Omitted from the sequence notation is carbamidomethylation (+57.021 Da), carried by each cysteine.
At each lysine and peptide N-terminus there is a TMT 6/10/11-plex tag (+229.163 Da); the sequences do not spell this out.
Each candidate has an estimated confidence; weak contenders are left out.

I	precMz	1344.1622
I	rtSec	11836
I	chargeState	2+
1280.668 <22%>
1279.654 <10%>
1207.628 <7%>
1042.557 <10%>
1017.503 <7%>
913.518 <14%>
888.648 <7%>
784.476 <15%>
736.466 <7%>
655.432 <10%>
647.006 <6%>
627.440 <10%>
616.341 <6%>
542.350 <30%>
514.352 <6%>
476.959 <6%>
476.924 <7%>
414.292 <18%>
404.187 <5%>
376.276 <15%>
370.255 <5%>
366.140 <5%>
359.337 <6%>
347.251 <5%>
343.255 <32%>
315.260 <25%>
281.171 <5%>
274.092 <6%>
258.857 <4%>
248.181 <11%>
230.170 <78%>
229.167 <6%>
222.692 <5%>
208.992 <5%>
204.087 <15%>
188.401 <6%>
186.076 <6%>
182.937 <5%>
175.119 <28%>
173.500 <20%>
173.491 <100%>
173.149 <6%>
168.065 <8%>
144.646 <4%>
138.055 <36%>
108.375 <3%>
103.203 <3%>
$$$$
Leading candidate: IAQLEEELEEEQGNTELVNDR
Match confidence: 99%
Molecular formula: C109[13C]4H184N29[15N]O45
Theoretical neutral mass: 2686.3136 Da
Precursor mass error: -1.4 ppm
Explained intensity: 45%
Bond coverage: 11 of 20
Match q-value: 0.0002
Observed mass: 2686.310 Da
Residues the ladder does not order: L8-Q12, G13-E16, L17-V18, N19-D20
Peak annotations:
y1 175.119
y3 404.187
y5 616.341
y9 1017.503
b1 343.255
b2 414.292
b3 542.350
b4 655.432
b5 784.476
b6 913.518
b7 1042.557
a1 315.260
a3 514.352
a4 627.440
tag ion 230.170

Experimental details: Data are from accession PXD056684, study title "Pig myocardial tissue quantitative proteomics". The specimen is from Sus scrofa domesticus. The sample: strain: Large White; material: myocardial tissue. Proteins were subjected to digestion with trypsin. Acquired on Orbitrap Fusion with HCD.